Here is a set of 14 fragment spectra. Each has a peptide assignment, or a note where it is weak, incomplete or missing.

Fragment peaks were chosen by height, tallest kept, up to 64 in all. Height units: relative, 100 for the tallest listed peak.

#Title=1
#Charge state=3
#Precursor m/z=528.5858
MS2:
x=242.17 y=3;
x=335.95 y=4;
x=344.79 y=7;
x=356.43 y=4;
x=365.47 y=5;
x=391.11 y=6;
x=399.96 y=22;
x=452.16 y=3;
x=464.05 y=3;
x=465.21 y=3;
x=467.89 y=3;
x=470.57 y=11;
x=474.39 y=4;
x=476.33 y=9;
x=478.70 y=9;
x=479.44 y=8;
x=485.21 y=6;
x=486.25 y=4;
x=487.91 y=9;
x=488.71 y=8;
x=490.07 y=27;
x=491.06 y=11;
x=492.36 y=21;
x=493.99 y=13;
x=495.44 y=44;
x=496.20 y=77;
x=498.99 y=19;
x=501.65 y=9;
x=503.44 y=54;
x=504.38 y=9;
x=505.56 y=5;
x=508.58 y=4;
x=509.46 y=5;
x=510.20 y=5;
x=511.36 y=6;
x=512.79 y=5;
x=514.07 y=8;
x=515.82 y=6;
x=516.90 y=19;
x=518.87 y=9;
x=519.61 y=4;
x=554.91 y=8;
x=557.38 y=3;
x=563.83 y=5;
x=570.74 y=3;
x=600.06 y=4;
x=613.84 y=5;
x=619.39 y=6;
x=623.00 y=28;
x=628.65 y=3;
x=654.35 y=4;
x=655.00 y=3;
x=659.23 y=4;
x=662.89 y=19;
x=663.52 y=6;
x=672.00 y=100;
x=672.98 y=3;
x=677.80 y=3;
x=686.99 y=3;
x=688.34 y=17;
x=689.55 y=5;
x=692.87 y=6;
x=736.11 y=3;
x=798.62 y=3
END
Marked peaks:
- y4, 476.33
- y6, 688.34
- y11^2+, 672.00
- b2, 242.17
- y11-H3PO4^2+, 623.00
- y11-H2O^2+, 662.89
- b7-H3PO4^2+, 399.96
- parent-H3PO4^3+, 496.20
Likeliest peptide: LKSERDS(ph)PDTSLR
Conf.: 0.95
Could also be: none found

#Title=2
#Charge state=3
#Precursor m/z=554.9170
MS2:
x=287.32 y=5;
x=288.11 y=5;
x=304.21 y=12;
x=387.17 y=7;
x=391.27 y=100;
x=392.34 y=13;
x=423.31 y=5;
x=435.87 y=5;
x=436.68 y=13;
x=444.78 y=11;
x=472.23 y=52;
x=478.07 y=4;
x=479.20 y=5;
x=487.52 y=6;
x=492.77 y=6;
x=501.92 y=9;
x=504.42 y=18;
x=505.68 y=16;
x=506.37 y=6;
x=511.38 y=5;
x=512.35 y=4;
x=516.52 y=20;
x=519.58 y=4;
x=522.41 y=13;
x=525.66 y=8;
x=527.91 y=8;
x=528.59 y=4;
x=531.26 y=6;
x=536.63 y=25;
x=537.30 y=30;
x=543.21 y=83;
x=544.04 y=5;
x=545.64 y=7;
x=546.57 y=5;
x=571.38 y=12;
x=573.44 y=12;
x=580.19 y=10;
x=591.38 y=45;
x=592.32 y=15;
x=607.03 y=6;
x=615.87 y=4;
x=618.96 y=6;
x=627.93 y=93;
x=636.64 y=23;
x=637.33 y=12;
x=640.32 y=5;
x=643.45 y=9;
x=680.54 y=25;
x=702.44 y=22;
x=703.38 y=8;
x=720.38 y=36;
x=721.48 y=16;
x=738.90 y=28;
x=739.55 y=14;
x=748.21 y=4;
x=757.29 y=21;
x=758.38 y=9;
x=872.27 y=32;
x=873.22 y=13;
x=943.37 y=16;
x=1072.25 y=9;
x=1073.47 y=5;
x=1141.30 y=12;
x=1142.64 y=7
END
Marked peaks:
- y2, 304.21
- y3, 391.27
- y4, 504.42
- y5, 591.38
- y6, 720.38
- y11^2+, 615.87
- b6, 643.45
- b7, 757.29
- b8, 872.27
- b8^2+, 436.68
- b9, 943.37
- b9^2+, 472.23
- b10^2+, 536.63
- b11^2+, 580.19
- b13^2+, 680.54
- y6-H2O, 702.44
- y8-H2O^2+, 444.78
- y9-H2O^2+, 501.92
- y13-H2O^2+, 738.90
- b9-H3PO4^2+, 423.31
- b10-H2O^2+, 527.91
- b11-H3PO4^2+, 531.26
- b11-H2O^2+, 571.38
- b12-H2O^2+, 627.93
- parent-H3PO4^3+, 522.41
- y3 13C, 392.34
- y5 13C, 592.32
- y6-H2O 13C, 703.38
- y6 13C, 721.48
- b7 13C, 758.38
- b8 13C, 873.22
Likeliest peptide: APPS(ph)PLNDAESLSER
Conf.: 0.99
Could also be: none found

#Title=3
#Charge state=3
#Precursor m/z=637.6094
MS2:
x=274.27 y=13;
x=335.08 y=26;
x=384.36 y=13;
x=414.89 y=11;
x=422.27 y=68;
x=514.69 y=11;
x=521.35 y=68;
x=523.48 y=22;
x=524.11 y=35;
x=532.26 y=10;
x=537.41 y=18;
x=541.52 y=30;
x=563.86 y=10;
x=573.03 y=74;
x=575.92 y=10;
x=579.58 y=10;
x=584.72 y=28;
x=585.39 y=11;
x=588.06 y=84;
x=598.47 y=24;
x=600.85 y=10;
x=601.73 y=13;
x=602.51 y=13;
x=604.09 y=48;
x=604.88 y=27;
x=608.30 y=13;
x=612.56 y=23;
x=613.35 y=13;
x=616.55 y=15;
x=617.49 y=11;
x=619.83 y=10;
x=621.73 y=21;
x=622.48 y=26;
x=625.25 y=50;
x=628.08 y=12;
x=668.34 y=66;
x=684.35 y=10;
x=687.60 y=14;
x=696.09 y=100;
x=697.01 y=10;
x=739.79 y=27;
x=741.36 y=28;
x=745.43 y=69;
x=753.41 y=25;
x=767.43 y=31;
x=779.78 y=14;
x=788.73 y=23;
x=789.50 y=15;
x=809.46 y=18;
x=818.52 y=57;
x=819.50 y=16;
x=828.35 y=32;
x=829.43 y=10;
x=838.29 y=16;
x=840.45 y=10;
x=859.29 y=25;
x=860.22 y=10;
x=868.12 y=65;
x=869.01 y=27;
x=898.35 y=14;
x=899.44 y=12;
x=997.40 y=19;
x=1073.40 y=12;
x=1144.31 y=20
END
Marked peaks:
- y3, 422.27
- y4, 521.35
- y5, 668.34
- y6, 767.43
- y6^2+, 384.36
- y8^2+, 541.52
- b10, 1073.40
- b10^2+, 537.41
- b11^2+, 573.03
- b12^2+, 622.48
- b13^2+, 696.09
- b14^2+, 745.43
- b8-H2O, 684.35
- b11-H2O^2+, 563.86
Likeliest peptide: KGSGLSGDQY(ph)AVM(ox)VSC(cam)R
Conf.: 0.45
Could also be: KGSGLS(ph)GDQYAVM(ox)VSC(cam)R (prob. 0.30); KGS(ph)GLSGDQYAVM(ox)VSC(cam)R (prob. 0.20)

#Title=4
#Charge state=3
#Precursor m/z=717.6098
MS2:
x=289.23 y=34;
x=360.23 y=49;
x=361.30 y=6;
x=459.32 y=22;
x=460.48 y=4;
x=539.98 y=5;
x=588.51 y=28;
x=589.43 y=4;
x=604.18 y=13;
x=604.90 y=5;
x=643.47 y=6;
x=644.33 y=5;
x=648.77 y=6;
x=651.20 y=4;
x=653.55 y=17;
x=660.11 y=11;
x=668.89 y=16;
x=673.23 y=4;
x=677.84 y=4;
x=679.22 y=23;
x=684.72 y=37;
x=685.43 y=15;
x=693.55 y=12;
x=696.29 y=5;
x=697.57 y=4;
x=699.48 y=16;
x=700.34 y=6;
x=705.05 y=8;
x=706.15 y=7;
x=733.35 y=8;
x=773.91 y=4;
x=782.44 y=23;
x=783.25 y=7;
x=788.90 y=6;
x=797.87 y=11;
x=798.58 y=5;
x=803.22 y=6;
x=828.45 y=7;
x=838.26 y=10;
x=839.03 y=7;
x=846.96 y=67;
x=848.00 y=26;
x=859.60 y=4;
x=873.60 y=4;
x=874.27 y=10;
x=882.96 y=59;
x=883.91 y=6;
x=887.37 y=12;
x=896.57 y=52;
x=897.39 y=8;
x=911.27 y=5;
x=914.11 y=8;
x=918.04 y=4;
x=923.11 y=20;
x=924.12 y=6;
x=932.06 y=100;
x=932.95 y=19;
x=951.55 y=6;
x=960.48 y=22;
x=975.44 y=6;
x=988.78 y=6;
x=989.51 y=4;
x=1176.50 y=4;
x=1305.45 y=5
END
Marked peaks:
- y3, 289.23
- y4, 360.23
- y5, 459.32
- b6, 803.22
- b9, 1176.50
- b10, 1305.45
- b10^2+, 653.55
- b12^2+, 782.44
- b13^2+, 846.96
- b14^2+, 896.57
- b15^2+, 932.06
- b16^2+, 960.48
- y7-H2O, 699.48
- y8-H2O, 828.45
- b9-H3PO4^2+, 539.98
- b10-H3PO4^2+, 604.18
- b11-H3PO4^2+, 668.89
- b12-H3PO4^2+, 733.35
- b13-H3PO4^2+, 797.87
- b14-H2O^2+, 887.37
- b15-H3PO4^2+, 882.96
- b15-H2O^2+, 923.11
- b16-H3PO4^2+, 911.27
- y6 or b9^2+, 588.51
- b13-H2O^2+ or b13-NH3^2+, 838.26
- parent-H3PO4^3+, 684.72
- y4 13C, 361.30
- y5 13C, 460.48
Likeliest peptide: SNRYS(ph)DEDEEEEEVAGGR
Conf.: 0.60
Could also be: S(ph)NRYSDEDEEEEEVAGGR (prob. 0.40)

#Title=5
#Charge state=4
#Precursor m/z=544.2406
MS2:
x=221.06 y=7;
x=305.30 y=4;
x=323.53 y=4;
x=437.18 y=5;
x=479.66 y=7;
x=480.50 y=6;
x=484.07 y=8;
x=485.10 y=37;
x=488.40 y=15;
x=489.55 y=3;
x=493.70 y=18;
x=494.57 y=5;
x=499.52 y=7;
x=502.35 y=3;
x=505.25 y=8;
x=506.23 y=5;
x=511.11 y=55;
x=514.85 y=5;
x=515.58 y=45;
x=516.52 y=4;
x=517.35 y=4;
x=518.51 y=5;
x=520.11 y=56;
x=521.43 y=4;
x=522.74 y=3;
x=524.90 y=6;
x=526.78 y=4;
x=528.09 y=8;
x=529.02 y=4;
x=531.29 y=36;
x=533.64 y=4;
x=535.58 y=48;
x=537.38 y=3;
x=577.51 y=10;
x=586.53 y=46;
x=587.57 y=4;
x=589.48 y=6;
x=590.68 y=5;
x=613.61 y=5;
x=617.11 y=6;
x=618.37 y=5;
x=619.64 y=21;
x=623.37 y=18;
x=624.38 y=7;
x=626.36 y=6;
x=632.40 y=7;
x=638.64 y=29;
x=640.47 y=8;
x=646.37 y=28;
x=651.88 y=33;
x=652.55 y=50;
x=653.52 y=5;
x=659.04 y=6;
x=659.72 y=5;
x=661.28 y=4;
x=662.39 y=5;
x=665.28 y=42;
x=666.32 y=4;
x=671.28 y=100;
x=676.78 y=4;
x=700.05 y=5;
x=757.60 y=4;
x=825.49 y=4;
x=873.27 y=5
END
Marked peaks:
- y3, 305.30
- y5, 517.35
- y11^2+, 586.53
- y14^3+, 505.25
- y17^3+, 623.37
- y19^3+, 671.28
- b2, 221.06
- b6, 661.28
- y11-H2O^2+, 577.51
- y18-H3PO4^3+, 619.64
- y19-H3PO4^3+, 638.64
- parent-H3PO4^4+, 520.11
Likeliest peptide: YGSTDHDNLSSGKKS(ph)PDSAK
Conf.: 0.90
Could also be: none found

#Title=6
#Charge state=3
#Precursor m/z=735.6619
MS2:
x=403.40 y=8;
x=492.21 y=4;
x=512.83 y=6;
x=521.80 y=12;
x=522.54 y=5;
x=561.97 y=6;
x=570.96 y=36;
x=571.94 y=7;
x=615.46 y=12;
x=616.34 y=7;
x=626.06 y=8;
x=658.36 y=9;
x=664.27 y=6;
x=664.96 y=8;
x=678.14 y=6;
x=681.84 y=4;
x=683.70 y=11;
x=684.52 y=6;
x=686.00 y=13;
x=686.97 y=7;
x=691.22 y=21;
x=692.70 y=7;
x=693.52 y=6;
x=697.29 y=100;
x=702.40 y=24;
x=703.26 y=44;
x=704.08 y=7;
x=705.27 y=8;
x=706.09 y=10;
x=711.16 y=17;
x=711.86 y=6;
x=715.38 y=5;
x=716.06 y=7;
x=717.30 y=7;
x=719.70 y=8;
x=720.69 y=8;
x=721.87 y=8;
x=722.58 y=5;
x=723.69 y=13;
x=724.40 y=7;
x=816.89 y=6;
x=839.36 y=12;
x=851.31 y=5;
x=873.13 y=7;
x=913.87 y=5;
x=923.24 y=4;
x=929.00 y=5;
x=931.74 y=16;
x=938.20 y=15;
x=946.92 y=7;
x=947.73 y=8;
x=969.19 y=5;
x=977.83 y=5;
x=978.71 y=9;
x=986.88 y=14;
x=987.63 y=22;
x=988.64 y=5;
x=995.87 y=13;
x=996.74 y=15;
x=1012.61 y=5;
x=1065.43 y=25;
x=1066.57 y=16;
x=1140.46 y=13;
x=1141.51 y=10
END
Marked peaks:
- y6, 702.40
- y10, 1140.46
- y10^2+, 570.96
- y12^2+, 683.70
- y16^2+, 931.74
- y17^2+, 995.87
- b6, 711.16
- b7, 839.36
- b9, 1065.43
- y7-H2O, 851.31
- y10-H3PO4^2+, 521.80
- y17-H3PO4^2+, 946.92
- y17-H2O^2+, 986.88
- parent-H3PO4^3+, 703.26
- b9 13C, 1066.57
- y10 13C, 1141.51
Likeliest peptide: TLETEHQPEPSSS(ph)SPDQKK
Conf.: 0.40
Could also be: TLETEHQPEPSSSS(ph)PDQKK (prob. 0.25); TLETEHQPEPS(ph)SSSPDQKK (prob. 0.20); TLETEHQPEPSS(ph)SSPDQKK (prob. 0.15)

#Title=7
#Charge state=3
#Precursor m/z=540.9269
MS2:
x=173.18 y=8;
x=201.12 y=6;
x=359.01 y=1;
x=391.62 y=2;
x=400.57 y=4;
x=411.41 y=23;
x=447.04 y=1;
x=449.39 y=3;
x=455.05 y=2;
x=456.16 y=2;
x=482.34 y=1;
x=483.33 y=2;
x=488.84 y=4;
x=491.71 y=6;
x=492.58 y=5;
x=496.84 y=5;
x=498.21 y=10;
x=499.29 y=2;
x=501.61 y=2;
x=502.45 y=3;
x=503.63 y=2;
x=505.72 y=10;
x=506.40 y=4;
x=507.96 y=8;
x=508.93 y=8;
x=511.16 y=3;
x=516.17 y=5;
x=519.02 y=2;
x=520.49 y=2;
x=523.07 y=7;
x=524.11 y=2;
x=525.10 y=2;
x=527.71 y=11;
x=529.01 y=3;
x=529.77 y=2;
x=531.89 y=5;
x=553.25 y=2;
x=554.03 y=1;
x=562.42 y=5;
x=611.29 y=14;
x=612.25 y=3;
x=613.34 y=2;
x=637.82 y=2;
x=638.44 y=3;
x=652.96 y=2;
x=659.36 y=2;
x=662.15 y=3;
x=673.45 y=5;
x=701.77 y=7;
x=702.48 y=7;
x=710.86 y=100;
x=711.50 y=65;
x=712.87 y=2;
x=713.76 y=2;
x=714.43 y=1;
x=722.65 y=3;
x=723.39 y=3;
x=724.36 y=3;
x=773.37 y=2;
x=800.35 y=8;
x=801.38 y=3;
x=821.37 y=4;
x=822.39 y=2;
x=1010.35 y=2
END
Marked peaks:
- y4, 498.21
- y5, 611.29
- y7, 821.37
- y7^2+, 411.41
- y12^2+, 710.86
- b2, 201.12
- b7, 800.35
- b8^2+, 449.39
- b9^2+, 505.72
- b10^2+, 562.42
- y7-H3PO4, 723.39
- a2, 173.18
- y9-NH3^2+ or y9-H2O^2+, 527.71
- y4 13C, 499.29
- y5 13C, 612.25
- b7 13C, 801.38
- y7 13C, 822.39
Likeliest peptide: TVPHDYSPLISS(ph)PK
Conf.: 0.70
Could also be: TVPHDYSPLIS(ph)SPK (prob. 0.30)

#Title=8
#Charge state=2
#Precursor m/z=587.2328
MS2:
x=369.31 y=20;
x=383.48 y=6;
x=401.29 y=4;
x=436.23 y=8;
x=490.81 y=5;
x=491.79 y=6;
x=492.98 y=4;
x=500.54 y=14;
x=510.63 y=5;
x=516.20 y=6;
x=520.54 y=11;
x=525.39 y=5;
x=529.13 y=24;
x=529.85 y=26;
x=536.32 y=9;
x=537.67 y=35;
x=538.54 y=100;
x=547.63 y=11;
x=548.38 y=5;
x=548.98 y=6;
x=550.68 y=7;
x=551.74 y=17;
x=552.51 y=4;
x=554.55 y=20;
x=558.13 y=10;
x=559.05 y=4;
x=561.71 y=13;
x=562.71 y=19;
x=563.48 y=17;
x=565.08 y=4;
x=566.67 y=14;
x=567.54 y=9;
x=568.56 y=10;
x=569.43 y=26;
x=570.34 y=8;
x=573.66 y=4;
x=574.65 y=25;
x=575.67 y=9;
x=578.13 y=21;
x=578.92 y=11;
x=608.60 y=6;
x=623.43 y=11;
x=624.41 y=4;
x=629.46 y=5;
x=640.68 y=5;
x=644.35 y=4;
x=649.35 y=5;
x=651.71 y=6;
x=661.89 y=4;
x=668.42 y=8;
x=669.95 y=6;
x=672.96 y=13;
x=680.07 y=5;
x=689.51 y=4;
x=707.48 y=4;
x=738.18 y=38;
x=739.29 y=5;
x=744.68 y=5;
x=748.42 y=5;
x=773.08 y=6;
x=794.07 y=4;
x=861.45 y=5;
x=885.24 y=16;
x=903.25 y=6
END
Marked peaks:
- y3, 369.31
- y4, 536.32
- y5, 623.43
- y6, 738.18
- y8^2+, 500.54
- b4, 436.23
- y5-H3PO4, 525.39
- b7-H3PO4, 707.48
- y7 or b8-NH3, 885.24
- parent-H3PO4^2+, 538.54
- parent-H2O^2+, 578.13
- y5 13C, 624.41
- y6 13C, 739.29
Likeliest peptide: SSNFDSS(ph)PPR
Conf.: 0.90
Could also be: SSNFDS(ph)SPPR (prob. 0.10)

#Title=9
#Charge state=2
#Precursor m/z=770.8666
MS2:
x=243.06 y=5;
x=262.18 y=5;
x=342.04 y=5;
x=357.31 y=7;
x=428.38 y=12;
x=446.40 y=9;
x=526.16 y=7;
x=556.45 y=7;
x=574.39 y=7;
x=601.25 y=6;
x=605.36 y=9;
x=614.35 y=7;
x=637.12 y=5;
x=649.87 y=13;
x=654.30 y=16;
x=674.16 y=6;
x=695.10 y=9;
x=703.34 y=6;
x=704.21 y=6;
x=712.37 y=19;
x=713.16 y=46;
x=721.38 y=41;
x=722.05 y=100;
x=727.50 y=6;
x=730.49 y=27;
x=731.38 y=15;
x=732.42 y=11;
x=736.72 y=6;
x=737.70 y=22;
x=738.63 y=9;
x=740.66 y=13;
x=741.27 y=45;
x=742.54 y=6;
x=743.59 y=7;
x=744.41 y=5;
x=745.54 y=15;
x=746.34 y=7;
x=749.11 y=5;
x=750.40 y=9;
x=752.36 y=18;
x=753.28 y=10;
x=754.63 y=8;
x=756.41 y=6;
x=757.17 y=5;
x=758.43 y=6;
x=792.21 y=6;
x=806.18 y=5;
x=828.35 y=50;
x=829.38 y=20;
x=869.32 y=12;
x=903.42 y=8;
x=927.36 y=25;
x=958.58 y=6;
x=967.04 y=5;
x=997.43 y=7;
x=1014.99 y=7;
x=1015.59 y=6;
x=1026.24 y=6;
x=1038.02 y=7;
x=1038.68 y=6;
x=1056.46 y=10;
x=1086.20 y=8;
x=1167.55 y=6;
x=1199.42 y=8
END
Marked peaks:
- y2, 342.04
- y4, 526.16
- y6, 654.30
- y7, 741.27
- y8, 828.35
- y9, 927.36
- y10, 1056.46
- y12^2+, 649.87
- b2, 243.06
- b5, 614.35
- b6, 713.16
- b10, 1015.59
- y3-H3PO4, 357.31
- y4-H3PO4, 428.38
- y8-H3PO4, 730.49
- y10-H3PO4, 958.58
- y11-H2O, 1167.55
- b8-H2O, 869.32
- b10-H2O, 997.43
- parent-H3PO4^2+, 722.05
- y8-H3PO4 13C, 731.38
Likeliest peptide: LELEEVSSGAALS(ph)R
Conf.: 0.98
Could also be: none found

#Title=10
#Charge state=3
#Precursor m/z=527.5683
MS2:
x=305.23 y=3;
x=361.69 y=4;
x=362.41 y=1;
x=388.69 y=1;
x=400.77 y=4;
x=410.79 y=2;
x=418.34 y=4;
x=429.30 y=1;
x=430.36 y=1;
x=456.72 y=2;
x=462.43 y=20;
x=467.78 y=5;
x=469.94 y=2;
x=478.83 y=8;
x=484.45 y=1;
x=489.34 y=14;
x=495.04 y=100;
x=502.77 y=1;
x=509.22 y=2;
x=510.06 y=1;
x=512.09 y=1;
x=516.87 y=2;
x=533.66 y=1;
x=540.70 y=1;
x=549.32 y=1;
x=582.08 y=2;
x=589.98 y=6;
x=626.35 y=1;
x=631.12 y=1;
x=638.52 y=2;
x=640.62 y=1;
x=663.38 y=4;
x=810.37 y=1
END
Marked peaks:
- y3, 305.23
- y4, 418.34
- y6, 663.38
- b8-H3PO4^2+, 410.79
- b9-H3PO4^2+, 467.78
- b11-H3PO4^2+, 589.98
- parent-H3PO4^3+, 495.04
Likeliest peptide: S(ph)RGS(ph)LGSLNMITGK
Conf.: 0.55
Could also be: S(ph)RGSLGS(ph)LNMITGK (prob. 0.20); SRGS(ph)LGS(ph)LNMITGK (prob. 0.15)

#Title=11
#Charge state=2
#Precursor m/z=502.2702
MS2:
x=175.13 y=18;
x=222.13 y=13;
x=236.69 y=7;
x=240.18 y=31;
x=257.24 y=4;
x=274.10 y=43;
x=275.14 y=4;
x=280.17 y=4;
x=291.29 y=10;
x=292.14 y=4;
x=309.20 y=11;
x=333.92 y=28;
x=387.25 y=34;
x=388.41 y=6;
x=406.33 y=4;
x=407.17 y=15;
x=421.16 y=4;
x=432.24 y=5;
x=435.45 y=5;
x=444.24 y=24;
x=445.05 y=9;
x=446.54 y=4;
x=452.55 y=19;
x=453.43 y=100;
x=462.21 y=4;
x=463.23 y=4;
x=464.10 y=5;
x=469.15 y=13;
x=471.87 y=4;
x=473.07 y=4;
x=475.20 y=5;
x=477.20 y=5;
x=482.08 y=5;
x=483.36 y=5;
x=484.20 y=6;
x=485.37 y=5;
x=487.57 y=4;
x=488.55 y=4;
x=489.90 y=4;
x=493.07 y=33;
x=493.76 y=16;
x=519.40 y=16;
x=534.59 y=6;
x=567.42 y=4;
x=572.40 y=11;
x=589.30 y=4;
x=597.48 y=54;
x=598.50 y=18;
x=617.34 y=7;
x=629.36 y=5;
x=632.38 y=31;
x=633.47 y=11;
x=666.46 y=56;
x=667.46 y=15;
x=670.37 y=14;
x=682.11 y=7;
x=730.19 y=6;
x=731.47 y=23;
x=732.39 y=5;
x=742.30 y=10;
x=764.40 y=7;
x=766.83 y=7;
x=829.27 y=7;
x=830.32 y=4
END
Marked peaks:
- y1, 175.13
- y2, 274.10
- y3, 387.25
- y5, 597.48
- y6, 764.40
- b2, 240.18
- b3, 407.17
- b5, 617.34
- y2-NH3, 257.24
- y4-NH3, 483.36
- y6-H3PO4, 666.46
- y6-H3PO4^2+, 333.92
- b2-H2O, 222.13
- b3-H3PO4, 309.20
- b5-H3PO4, 519.40
- b6-H3PO4, 632.38
- b7-H3PO4, 731.47
- a5, 589.30
- parent-H3PO4^2+, 453.43
- parent-H2O^2+, 493.07
- y3 13C, 388.41
- y5 13C, 598.50
- b6-H3PO4 13C, 633.47
- y6-H3PO4 13C, 667.46
- b7-H3PO4 13C, 732.39
Likeliest peptide: (pyro)-QKS(ph)PLLVR
Conf.: 0.99
Could also be: none found

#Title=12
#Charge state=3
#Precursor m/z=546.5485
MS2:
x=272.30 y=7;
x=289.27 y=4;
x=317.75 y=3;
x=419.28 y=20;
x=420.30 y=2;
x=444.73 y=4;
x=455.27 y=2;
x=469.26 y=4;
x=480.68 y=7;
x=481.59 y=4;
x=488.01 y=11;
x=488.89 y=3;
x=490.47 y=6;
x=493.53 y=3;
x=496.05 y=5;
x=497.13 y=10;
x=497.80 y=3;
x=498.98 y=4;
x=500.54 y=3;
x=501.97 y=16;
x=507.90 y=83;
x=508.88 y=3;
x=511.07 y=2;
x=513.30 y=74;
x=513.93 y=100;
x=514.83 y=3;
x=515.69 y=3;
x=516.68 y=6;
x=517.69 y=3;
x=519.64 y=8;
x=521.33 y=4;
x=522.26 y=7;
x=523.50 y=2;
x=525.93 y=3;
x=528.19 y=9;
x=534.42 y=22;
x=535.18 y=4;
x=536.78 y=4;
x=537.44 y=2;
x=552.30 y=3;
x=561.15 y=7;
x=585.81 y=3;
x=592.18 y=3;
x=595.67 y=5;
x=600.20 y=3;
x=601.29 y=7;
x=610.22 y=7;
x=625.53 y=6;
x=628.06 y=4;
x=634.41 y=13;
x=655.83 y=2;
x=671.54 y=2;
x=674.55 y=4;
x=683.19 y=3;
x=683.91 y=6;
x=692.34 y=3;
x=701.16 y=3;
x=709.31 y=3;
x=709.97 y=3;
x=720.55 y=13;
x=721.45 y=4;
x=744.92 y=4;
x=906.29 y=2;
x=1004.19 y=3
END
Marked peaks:
- y2, 272.30
- y3, 419.28
- y4, 490.47
- y6, 634.41
- y10^2+, 519.64
- y12^2+, 628.06
- b4, 513.30
- b5, 600.20
- b10-H3PO4^2+, 497.13
- parent-H3PO4^3+, 513.93
- y3 13C, 420.30
Likeliest peptide: S(ph)SEESTSSESGAFPR
Conf.: 0.50
Could also be: SS(ph)EESTSSESGAFPR (prob. 0.45)

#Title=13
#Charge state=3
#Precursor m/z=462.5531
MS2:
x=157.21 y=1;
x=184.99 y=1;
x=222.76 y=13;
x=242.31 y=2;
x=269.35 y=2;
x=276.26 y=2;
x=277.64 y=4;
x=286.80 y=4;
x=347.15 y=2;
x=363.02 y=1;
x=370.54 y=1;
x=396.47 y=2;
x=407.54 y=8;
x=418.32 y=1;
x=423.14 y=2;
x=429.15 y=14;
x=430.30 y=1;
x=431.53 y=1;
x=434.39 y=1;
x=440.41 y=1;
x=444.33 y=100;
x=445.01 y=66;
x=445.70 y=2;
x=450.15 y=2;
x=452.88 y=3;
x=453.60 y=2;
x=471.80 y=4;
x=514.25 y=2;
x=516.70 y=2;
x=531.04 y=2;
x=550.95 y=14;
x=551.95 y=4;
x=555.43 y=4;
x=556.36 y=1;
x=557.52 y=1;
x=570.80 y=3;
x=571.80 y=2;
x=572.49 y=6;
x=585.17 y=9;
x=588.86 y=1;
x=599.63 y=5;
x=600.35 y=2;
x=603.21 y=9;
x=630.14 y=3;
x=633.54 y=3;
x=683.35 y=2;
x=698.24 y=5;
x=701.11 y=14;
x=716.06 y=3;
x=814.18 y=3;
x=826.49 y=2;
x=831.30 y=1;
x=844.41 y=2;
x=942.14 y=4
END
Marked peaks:
- y4, 444.33
- y4^2+, 222.76
- y5^2+, 286.80
- y9^2+, 516.70
- b5, 630.14
- b6, 701.11
- b7, 814.18
- b7^2+, 407.54
- b8, 942.14
- y10-H3PO4^2+, 550.95
- b6-H3PO4, 603.21
Likeliest peptide: VSS(ph)FEALQPATR
Conf.: 0.90
Could also be: VS(ph)SFEALQPATR (prob. 0.10)

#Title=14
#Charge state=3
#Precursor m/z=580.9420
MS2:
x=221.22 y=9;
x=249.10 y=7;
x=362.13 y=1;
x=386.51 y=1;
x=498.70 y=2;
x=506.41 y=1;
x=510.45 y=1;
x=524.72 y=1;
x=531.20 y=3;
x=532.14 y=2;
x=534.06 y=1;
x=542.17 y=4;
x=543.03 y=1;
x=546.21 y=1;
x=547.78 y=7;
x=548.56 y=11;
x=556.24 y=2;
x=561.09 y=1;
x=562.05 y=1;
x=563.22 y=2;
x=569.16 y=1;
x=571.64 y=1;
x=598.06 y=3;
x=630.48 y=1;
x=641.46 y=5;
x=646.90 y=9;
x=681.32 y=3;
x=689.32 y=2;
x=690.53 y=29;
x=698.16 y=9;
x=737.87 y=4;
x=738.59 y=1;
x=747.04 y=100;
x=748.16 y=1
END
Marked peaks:
- y6, 681.32
- y9^2+, 542.17
- y11^2+, 646.90
- y12^2+, 690.53
- y13^2+, 747.04
- b2, 249.10
- b9^2+, 531.20
- y13-H3PO4^2+, 698.16
- y13-H2O^2+, 737.87
- a2, 221.22
- parent-H3PO4^3+, 548.56
Likeliest peptide: TFISPLS(ph)PHKS(ph)PAAK
Conf.: 0.95
Could also be: none found

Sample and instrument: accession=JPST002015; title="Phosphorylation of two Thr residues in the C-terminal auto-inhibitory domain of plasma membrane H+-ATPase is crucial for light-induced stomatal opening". The specimen is from Arabidopsis thaliana. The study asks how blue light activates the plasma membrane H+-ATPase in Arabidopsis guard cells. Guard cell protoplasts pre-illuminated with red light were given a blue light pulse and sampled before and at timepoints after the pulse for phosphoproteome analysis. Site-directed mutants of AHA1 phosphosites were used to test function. Digestion protease: trypsin. The peptides were measured on LTQ Orbitrap. Fragments were measured at unit resolution, so match them within 0.5 m/z.